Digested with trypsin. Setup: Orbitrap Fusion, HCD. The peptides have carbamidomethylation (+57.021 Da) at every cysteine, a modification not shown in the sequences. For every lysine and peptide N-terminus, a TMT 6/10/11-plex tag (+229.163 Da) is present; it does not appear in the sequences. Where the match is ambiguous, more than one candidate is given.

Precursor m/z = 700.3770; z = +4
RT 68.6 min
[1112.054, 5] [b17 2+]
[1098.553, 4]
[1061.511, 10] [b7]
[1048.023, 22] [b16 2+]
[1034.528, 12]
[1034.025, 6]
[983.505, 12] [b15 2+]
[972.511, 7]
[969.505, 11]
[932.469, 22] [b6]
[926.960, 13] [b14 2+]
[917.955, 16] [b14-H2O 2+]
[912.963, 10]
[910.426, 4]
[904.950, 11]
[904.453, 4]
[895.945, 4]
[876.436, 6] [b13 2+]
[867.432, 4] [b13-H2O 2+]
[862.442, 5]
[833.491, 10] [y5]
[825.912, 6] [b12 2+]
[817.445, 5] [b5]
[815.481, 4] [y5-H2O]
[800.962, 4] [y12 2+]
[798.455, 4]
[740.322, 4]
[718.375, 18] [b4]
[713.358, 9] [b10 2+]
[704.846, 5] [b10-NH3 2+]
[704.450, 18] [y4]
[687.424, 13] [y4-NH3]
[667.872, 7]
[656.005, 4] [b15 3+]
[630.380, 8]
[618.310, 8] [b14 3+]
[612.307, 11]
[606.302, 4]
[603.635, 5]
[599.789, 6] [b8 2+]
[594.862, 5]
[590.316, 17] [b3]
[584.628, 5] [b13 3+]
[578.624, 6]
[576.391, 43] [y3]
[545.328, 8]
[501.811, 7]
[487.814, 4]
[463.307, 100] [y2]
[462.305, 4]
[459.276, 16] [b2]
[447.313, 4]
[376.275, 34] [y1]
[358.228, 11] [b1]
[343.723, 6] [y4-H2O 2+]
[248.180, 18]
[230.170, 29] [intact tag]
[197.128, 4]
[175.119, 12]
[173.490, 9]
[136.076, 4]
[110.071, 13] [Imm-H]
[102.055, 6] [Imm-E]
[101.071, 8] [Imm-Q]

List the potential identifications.
  QTMQVDEHARPQTTLEQLSK (confidence 0.99)

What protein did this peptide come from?
Acetyl-CoA acyltransferase 2 (ACAA2, A0A8D0NUH5), residues 215 to 234.

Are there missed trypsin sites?
It has none.